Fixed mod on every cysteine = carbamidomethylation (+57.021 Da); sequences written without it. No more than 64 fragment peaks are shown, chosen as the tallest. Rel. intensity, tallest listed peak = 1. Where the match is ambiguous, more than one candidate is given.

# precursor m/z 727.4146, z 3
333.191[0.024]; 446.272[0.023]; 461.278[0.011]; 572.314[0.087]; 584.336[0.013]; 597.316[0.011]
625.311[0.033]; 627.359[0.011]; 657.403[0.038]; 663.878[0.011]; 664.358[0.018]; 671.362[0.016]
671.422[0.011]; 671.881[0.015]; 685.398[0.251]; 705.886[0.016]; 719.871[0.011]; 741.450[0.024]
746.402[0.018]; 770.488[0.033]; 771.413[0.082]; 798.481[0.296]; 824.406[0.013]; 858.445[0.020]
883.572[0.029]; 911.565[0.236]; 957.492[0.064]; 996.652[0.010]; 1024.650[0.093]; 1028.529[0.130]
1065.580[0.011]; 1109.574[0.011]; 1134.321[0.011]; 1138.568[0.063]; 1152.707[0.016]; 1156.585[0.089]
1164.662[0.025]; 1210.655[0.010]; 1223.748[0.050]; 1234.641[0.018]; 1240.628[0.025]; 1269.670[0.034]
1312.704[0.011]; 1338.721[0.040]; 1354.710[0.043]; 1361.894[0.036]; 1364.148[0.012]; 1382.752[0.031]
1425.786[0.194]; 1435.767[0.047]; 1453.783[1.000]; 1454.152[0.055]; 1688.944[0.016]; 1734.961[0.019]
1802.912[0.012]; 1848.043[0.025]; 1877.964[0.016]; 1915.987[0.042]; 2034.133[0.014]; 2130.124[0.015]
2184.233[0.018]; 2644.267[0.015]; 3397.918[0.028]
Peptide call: RLSSQLILLQAWTSHLWK
Probability: 99%
Chemical formula: C102H162N28O25 | Precursor mass error: -2.1 ppm | Share of listed intensity explained: 47% | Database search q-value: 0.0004 | Protein: ER membrane protein complex subunit 1 (Emc1, Q8C7X2) | Taxon: Mus musculus | Observed mass: 2179.222 Da | Residues the ladder does not order: R1-Q5, T13-H15
Peaks accounted for:
  333.191 y(2)
  446.272 y(3)
  572.314 b(5)
  657.403 a(6)
  685.398 b(6)
  770.488 a(7)
  771.413 y(6)
  798.481 b(7)
  883.572 a(8)
  911.565 b(8)
  957.492 y(7)
  996.652 a(9)
  1024.650 b(9)
  1028.529 y(8)
  1138.568 y(9)-H2O
  1152.707 b(10)
  1156.585 y(9)
  1223.748 b(11)
  1269.670 y(10)
  1382.752 y(11)
  1734.961 b(15)
  1848.043 b(16)
  2034.133 b(17)

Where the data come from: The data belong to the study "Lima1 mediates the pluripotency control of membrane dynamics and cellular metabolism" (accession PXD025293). The sample was obtained from Mus musculus. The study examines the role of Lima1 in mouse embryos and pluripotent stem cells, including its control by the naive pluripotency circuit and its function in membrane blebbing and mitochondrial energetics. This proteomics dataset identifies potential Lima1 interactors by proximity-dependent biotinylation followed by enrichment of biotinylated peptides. Experimental condition: treatment: proximity-dependent biotinylation of Lima1 interactors; extract: anti-biotin antibody enrichment of biotinylated peptides. The protease used was trypsin. The data come from timsTOF Pro. Peaks come from MaxQuant's processed lists, in which most multiply charged fragments are given as 1+.